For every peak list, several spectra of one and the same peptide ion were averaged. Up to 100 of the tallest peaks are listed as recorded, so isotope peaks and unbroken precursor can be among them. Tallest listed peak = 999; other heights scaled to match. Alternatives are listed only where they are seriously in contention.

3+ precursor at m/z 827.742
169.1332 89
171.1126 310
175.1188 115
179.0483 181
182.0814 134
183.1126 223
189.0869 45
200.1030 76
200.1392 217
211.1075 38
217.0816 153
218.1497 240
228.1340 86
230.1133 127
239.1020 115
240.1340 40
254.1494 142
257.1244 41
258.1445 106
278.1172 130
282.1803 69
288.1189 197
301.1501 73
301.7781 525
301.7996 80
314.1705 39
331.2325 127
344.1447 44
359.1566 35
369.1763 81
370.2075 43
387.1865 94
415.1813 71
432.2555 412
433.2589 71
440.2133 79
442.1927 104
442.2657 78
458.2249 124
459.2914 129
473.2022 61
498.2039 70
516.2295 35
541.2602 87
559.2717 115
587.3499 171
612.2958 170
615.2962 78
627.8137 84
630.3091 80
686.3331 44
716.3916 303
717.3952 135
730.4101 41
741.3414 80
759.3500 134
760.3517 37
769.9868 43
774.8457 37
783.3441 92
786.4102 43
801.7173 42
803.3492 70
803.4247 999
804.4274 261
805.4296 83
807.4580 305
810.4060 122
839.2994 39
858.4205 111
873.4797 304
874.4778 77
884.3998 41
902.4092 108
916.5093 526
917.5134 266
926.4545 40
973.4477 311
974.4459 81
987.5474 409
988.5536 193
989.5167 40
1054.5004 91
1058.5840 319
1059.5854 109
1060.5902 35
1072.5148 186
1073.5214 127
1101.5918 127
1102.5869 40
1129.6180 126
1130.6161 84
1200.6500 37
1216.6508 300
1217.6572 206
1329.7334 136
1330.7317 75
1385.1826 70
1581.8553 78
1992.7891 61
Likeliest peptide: AVSEATAEVDVIS[Phospho]AAALSEQQLAK (0.99)
Bonds covered: 20 of 23
Protein match: ATP synthase subunit delta (atpH, P0ABA4)
Protein positions: 101-124
Taxon: Escherichia coli
Identified fragments:
mz,ion
171.1126,b2
189.0869,internal SE-28
200.1392,y2-18
217.0816,internal SE
218.1497,y2
240.1340,b3-18
257.1244,internal QQ
258.1445,b3
288.1189,internal SEA
314.1705,internal VDV
331.2325,y3
344.1447,internal EVD
369.1763,b4-18
370.2075,internal QQL
387.1865,b4
415.1813,internal AEVD
440.2133,b5-18
442.2657,y4-17
458.2249,b5
459.2914,y4
473.2022,internal SEQQ
541.2602,b6-18
559.2717,b6
587.3499,y5
612.2958,b7-18
630.3091,b7
716.3916,y6
717.3952,y6 iso1
741.3414,b8-18
759.3500,b8
760.3517,b8 iso1
803.4247,y7
804.4274,y7 iso1
805.4296,y7 iso2
858.4205,b9
916.5093,y8
917.5134,y8 iso1
926.4545,y17^2
973.4477,b10
974.4459,b10 iso1
987.5474,y9
988.5536,y9 iso1
1054.5004,b11-18
1058.5840,y10
1059.5854,y10 iso1
1060.5902,y10 iso2
1072.5148,b11
1073.5214,b11 iso1
1129.6180,y11
1130.6161,y11 iso1

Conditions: Sampled organism(s): Escherichia coli. The experiment used HCD for fragmentation.